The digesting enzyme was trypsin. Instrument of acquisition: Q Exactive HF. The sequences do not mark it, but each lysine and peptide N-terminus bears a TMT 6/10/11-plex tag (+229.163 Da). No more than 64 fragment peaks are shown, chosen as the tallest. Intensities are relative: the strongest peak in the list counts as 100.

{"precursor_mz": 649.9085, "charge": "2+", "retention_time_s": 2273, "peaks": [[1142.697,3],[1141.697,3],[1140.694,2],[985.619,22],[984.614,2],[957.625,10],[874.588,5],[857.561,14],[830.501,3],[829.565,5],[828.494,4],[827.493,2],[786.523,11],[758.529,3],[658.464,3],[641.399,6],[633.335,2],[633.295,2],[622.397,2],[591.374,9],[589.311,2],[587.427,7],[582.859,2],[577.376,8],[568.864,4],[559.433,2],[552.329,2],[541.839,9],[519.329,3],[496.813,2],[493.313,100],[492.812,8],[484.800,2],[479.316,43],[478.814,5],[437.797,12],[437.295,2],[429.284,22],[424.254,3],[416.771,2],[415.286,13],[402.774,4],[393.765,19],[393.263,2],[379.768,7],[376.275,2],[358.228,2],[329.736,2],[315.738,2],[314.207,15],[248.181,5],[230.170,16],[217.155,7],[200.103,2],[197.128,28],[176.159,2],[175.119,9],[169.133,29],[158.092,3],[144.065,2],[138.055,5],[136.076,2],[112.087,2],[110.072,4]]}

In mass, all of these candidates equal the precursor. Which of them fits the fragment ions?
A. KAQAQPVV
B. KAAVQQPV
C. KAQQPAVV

A

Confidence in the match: 99%
Identified fragments: 169.133 = internal PV-CO, 197.128 = internal PV, 200.103 = internal AQ, 217.155 = y2, 230.170 = whole tag, 314.207 = y3, 424.254 = y4-H2O, 429.284 = b4++, 484.800 = b5-NH3++, 493.313 = b5++, 541.839 = b6++, 559.433 = a1, 582.859 = b7-NH3++, 587.427 = b1, 591.374 = b7++, 641.399 = precursor-NH3++, 658.464 = b2, 758.529 = a3, 786.523 = b3, 829.565 = a4, 857.561 = b4, 957.625 = a5, 985.619 = b5